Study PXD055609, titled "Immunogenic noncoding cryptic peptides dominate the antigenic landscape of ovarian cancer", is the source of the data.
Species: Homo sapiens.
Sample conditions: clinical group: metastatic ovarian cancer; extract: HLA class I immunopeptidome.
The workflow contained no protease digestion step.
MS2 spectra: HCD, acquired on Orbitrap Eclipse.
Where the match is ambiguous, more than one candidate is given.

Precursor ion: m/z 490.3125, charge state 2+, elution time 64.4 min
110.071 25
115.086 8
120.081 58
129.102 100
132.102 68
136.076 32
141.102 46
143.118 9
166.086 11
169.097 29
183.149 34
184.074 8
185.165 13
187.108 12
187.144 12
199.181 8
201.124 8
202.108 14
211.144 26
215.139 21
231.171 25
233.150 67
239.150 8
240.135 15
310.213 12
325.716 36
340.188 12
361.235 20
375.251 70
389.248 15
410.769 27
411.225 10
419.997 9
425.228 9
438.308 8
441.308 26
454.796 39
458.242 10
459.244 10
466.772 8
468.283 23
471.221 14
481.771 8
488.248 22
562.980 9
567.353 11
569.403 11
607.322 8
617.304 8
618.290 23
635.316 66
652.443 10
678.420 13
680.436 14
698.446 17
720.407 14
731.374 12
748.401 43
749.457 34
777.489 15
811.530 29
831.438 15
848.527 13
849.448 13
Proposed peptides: {"APLEKPIVL": 0.99}
PTMs: none
Elemental formula: C47H82N10O12
Calculated monoisotopic mass: 978.6114 Da
Precursor error: -0.9 ppm
Bonds covered: 7 of 8
Source protein: Nonsense-mediated mRNA decay factor SMG9 (SMG9, Q9H0W8)
Protein positions: 92-100
Observed mass: 978.610 Da
Order not shown by the fragments: P6-I7
Explained peaks: y1 at 132.102, a2 at 141.102, b2 at 169.097, y2 at 231.171, internal PIV at 310.213, internal PLE at 340.188, b4 at 411.225, internal KPIV at 438.308, y4 at 441.308, y8++ at 454.796, internal PLEK at 468.283, y5 at 569.403, internal PLEKPI at 678.420, y6-H2O at 680.436, y6 at 698.446, b7 at 749.457, y7 at 811.530, b8 at 848.527